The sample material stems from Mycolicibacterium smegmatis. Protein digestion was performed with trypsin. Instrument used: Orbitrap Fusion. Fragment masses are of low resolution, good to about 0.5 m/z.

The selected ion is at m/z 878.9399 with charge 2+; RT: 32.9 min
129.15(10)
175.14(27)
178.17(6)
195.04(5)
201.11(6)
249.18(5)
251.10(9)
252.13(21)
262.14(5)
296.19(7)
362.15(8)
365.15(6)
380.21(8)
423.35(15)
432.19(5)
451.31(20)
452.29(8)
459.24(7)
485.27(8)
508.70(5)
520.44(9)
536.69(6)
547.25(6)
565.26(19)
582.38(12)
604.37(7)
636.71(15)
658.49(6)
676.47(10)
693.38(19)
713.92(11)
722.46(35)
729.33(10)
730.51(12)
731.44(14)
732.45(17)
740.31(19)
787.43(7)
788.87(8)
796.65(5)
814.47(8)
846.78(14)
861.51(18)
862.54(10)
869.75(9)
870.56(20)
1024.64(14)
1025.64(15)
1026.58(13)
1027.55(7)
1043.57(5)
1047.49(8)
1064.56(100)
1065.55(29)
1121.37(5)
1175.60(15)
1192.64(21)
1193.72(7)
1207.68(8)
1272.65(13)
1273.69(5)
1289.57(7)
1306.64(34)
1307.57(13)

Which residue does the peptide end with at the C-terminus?
R, arginine.

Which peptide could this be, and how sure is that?
LSIHNQPNLGGSGGYSR
Confidence in the match: 99%

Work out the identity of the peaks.
y1 = 175.14, b2 = 201.11, y2 = 262.14, b3-H2O = 296.19, a4 = 423.35, b4 = 451.31, b4 isotope = 452.29, b5-H2O = 547.25, b5 = 565.26, b6-NH3 = 676.47, b6 = 693.38, y14++ = 722.46, y8 = 740.31, y11-NH3 = 1047.49, y11 = 1064.56, y11 isotope = 1065.55, y12-NH3 = 1175.60, y12 = 1192.64, y12 isotope = 1193.72, y13-NH3 = 1289.57, y13 = 1306.64, y13 isotope = 1307.57